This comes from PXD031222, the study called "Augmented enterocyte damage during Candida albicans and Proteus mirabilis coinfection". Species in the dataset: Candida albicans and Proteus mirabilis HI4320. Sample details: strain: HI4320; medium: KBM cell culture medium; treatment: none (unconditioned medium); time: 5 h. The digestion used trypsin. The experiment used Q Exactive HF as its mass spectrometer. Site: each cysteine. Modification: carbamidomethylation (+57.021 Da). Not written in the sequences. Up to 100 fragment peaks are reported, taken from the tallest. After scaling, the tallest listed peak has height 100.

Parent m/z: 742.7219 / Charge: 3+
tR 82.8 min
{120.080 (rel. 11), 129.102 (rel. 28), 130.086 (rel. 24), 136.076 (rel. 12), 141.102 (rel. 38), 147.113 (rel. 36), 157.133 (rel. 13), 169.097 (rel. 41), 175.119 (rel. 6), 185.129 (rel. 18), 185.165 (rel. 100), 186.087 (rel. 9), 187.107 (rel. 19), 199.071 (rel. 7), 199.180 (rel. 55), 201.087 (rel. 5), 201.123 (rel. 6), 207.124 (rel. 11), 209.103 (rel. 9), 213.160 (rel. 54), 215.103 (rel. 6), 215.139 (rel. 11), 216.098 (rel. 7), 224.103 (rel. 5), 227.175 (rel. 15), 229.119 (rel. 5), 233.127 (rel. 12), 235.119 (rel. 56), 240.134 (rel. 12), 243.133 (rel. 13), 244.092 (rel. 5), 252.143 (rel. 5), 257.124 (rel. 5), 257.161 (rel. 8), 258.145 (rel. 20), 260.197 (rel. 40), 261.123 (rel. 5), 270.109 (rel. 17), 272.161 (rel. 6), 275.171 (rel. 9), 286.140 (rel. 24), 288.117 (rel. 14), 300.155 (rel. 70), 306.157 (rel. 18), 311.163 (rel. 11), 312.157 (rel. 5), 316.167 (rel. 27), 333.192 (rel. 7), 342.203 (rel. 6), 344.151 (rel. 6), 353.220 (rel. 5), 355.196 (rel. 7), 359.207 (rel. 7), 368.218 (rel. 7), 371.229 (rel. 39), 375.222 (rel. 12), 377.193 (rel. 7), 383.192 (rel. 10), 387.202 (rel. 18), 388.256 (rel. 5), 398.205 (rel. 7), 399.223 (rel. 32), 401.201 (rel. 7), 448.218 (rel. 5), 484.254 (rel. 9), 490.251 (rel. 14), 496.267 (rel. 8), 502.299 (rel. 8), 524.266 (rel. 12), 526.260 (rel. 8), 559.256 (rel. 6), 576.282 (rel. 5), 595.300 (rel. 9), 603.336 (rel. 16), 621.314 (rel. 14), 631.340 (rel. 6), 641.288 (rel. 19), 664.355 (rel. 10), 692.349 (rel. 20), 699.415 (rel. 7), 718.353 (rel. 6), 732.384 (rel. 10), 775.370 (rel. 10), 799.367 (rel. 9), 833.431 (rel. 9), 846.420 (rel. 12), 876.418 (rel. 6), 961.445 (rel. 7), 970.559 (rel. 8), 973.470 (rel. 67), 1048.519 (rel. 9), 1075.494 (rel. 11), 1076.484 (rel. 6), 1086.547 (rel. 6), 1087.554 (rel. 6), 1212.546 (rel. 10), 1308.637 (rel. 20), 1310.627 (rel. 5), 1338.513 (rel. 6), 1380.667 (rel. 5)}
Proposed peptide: IIPAFAPHAPYTNTTENLQK
Certainty: 99%
Not ruled out: n/a
Modified residues: none | Monoisotopic mass: 2225.1481 Da | Error: -1.9 ppm | Source protein: Probable amidohydrolase (PMI1259, B4F2U7) | Position in protein: 202-221 | Organism: Proteus mirabilis
Explained peaks: 120.080 -> immonium F, 129.102 -> y1-H2O, 130.086 -> y1-NH3, 136.076 -> immonium Y, 147.113 -> y1, 199.180 -> a2, 227.175 -> b2, 257.161 -> y2-H2O, 258.145 -> y2-NH3, 275.171 -> y2, 371.229 -> y3-NH3, 388.256 -> y3, 502.299 -> y4, 631.340 -> y5, 732.384 -> y6, 833.431 -> y7, 1048.519 -> y9, 1308.637 -> y11
Probable second peptide in the scan: IADVIPTAQQDWK (2+), giving 185.129 -> b2, 300.155 -> b3, 333.192 -> y2, 399.223 -> b4, 448.218 -> y3, 775.370 -> y6, 876.418 -> y7, 973.470 -> y8